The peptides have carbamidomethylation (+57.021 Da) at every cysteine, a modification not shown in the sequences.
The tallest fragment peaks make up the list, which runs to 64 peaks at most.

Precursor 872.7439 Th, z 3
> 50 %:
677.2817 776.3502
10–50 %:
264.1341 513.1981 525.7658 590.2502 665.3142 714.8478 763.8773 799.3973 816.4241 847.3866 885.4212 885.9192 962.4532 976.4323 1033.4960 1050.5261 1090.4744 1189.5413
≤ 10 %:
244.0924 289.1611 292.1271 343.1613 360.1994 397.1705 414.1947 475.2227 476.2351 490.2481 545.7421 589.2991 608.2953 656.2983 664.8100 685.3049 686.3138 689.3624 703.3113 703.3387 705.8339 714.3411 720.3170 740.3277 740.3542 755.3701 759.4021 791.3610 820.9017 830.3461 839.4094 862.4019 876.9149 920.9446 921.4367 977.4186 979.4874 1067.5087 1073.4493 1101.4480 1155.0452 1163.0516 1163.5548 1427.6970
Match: QYPSLNLYAYDVVNEAVSDDANR, 99%
Chemical formula: C114H170N30O41; Calculated mass: 2615.2140 Da; Precursor mass error: -1.6 ppm; Intensity explained: 69%; Bond coverage: 16 of 22; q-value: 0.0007; Protein: Beta-xylanase (Cthe_0912, A3DDW7); Organism: Acetivibrio thermocellus; Observed mass: 2615.210 Da; Residues whose order the peaks leave open: Q1-Y2, P3-L5, Y10-V12, N22-R23
Fragment assignments: y2 at 289.16, y3 at 360.20, y4 at 475.22, y5 at 590.25, y6 at 677.28, y7 at 776.35, y8 at 847.39, y9 at 976.43, y10 at 1090.47, y10²⁺ at 545.74, y11 at 1189.54, y21²⁺ at 1163.05, b2 at 292.13, b5 at 589.30, b6 at 703.34, b7 at 816.42, b8 at 979.49, b9 at 1050.53, b12 at 1427.70, y10-NH3 at 1073.45, b6-NH3 at 686.31, b7-NH3 at 799.40, b8-NH3 at 962.45, b9-NH3 at 1033.50, a2 at 264.13, int NE at 244.09, int VNE at 343.16, int VNEA at 414.19, int YAYD at 513.20, y21²⁺+i at 1163.55

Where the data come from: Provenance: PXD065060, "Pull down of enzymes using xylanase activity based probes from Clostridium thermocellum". The sample comes from Acetivibrio thermocellus DSM 2360. Protease for the digest: trypsin. The experiment used timsTOF HT as its mass spectrometer.